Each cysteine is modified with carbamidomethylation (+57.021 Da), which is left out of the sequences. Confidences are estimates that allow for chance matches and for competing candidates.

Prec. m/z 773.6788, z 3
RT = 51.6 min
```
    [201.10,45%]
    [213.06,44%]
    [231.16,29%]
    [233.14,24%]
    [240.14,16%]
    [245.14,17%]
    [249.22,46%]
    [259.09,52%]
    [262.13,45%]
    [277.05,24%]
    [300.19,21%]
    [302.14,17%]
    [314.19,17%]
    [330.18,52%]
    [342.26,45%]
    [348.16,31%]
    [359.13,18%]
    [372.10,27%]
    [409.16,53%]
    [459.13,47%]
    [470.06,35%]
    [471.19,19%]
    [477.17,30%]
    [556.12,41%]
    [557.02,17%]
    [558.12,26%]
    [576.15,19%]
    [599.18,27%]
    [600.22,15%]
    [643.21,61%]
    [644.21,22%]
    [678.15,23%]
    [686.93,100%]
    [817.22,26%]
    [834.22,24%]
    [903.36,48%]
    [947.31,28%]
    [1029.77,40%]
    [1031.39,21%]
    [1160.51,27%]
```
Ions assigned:
ion	m/z
y11++	686.93
y5	643.21
y3	409.16
b2-H2O	259.09
y7	903.36
b4-H2O	459.13
a2	249.22
y2	262.13
y4	556.12
b18++	1029.77
b3	348.16
b4	477.17
y9	1160.51
b8-NH3	817.22
b2	277.05
b8	834.22
y5 iso1	644.21
y8	1031.39
b5	576.15
y2-NH3	245.14
y4 iso1	557.02
Possible identities:
#1 EFAEVSGNLPDEQEMSFFDK [0.99]
Calculated mass: 2318.0049 Da | Explained intensity: 60% | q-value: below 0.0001 | Protein match: Chaperone protein DnaJ (dnaJ, P17631) | Precursor neutral mass: 2318.015 Da | Order taken from the database: E1-F2, S6-N8, P10-D11, E14-M15, D19-K20

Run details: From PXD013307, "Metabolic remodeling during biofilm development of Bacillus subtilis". Organism: Bacillus subtilis subsp. subtilis NCIB 3610 = ATCC 6051 = DSM 10. The sample: strain: NCIB 3610; material: pellicle biofilm cells; time: 32 h. The peptides result from digestion with trypsin. Fragmentation | HCD. Fragment masses are of low resolution, good to about 0.5 m/z.